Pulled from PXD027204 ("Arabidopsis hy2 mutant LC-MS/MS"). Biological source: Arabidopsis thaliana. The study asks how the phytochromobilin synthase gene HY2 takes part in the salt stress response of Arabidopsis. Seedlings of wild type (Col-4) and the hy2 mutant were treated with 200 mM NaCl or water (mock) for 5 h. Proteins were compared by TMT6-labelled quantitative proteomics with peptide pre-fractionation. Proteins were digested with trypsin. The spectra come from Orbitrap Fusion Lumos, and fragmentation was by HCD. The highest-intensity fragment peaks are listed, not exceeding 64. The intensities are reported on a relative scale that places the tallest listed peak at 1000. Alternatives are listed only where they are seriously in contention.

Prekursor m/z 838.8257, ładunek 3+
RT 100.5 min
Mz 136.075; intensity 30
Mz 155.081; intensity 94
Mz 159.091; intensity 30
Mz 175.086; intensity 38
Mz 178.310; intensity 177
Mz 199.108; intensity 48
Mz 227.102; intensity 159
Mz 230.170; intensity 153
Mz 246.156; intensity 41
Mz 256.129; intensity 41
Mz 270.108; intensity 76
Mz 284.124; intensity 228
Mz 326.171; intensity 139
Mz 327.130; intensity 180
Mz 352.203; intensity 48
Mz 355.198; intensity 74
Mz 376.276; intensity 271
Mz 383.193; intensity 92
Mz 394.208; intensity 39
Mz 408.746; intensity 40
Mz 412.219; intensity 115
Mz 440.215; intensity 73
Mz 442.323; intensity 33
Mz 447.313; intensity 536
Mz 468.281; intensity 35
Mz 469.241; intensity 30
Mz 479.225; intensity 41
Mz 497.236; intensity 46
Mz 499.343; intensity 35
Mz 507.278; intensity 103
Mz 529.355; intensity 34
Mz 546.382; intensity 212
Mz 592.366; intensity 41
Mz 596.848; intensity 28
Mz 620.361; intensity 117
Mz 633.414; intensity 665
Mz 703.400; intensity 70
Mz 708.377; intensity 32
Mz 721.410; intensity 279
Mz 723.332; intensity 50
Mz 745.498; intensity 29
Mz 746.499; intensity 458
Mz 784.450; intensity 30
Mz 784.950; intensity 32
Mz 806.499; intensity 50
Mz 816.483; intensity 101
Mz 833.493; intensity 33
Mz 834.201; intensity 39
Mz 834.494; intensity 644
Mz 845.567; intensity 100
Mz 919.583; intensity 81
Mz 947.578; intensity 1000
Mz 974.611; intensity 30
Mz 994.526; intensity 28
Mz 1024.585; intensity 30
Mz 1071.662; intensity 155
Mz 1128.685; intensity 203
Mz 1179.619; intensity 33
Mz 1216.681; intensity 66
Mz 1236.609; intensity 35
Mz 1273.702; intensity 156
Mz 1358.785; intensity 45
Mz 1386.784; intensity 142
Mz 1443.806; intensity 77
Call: (+229.16)-YNITLLPGDGIGPEVISVAK(+229.16)
Confidence: 99%
Theoretical neutral mass: 2513.4511 Da
Error: +1.7 ppm
Matched intensity: 86%
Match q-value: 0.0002
Observed mass: 2513.455 Da
Peaks accounted for: 136.08: immonium Y; 155.08: int. PG; 199.11: int. PE-CO; 227.10: int. PE; 230.17: intact tag; 270.11: int. PGD; 284.12: int. GPE; 326.17: int. PEV; 327.13: int. PGDG; 376.28: y1; 383.19: int. LPGD; 440.22: int. PGDGI; 447.31: y2; 497.24: int. PGDGIG; 507.28: b2; 529.36: y3-NH3; 546.38: y3; 592.37: a3; 620.36: b3; 633.41: y4; 703.40: b4-H2O; 721.41: b4; 746.50: y5; 784.45: y14 2+; 784.95: y14 2+ isotope; 806.50: a5; 816.48: b5-H2O; 834.49: b5; 845.57: y6; 919.58: a6; 947.58: b6; 974.61: y7; 1071.66: y8; 1128.69: y9; 1216.68: b9; 1273.70: b10; 1358.79: a11; 1386.78: b11; 1443.81: b12